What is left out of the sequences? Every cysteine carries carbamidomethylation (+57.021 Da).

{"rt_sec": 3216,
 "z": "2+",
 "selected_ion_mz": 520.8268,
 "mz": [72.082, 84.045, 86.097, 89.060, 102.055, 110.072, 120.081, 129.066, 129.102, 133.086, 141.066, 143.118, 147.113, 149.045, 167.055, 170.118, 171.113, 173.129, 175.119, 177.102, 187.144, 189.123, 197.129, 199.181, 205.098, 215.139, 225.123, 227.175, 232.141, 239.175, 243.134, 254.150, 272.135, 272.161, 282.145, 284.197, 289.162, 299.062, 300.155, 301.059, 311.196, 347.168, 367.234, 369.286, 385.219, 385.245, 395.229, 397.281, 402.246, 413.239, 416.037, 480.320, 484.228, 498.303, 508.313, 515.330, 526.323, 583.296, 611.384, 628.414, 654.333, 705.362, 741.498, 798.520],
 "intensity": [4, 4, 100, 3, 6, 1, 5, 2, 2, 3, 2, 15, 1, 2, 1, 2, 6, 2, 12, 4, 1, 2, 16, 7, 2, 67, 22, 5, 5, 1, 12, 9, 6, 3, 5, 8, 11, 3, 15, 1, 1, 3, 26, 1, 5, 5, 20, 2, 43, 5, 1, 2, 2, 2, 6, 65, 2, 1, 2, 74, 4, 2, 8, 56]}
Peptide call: ELGLLILNR 0.99
Modified residues: none | Chemical formula: C47H85N13O13 | Matched intensity: 84% | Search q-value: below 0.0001 | Protein match: ATPase (PHG370, Q7WWX2) | Residues: 98-106 | Species: Cupriavidus necator | Residues whose order the peaks leave open: E1-L2
Explained peaks: immonium L/I (86.10) | y5 (628.41) | a2 (215.14) | y4 (515.33) | y7 (798.52) | y3 (402.25) | b2-H2O (225.12) | b4-H2O (395.23) | b3 (300.16) | int LG-CO (143.12) | y1 (175.12) | b2 (243.13) | y2 (289.16) | y6 (741.50) | int LGL (284.20) | int LL-CO (199.18) | a1 (102.06) | b5-H2O (508.31) | y2-NH3 (272.14) | int LG (171.11) | int LL (227.18) | b4 (413.24) | b3-H2O (282.15) | y3-NH3 (385.22) | a4 (385.25) | immonium E-H2O (84.05) | a3 (272.16) | int LGLL (397.28) | y4-NH3 (498.30) | y5-NH3 (611.38) | b5 (526.32)

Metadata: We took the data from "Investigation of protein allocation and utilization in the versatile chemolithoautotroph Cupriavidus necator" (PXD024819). The specimen is from Cupriavidus necator H16. Recorded for this sample: strain: H16 (DSM 428); genome: GCA_000009285.2; material: whole cells; setting: chemostat steady state; medium: minimal medium, ammonium limitation (fructose carbon source); dilution rate: 0.20 per hour. enzyme=trypsin. Mass spectrometer: Q Exactive HF. Fragmentation method: HCD.